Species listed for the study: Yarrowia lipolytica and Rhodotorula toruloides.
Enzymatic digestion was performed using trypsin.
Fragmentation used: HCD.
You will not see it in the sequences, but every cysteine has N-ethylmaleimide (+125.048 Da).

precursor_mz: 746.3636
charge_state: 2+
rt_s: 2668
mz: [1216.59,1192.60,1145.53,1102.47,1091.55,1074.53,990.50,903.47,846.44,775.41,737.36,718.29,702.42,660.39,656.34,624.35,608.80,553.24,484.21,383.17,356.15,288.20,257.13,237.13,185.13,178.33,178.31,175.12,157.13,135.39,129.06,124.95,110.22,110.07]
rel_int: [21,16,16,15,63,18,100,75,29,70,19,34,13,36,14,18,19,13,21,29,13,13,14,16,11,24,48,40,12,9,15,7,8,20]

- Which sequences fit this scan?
  - GAGGGTTSGAN[+0.9840]GAMILR, 0.99

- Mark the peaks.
  129.06 -> b2; 175.12 -> y1; 288.20 -> y2; 383.17 -> b6-H2O; 484.21 -> b7-H2O; 660.39 -> y6; 737.36 -> parent-H2O^2+; 775.41 -> y7; 846.44 -> y8; 903.47 -> y9; 990.50 -> y10; 1074.53 -> y11-NH3; 1091.55 -> y11; 1192.60 -> y12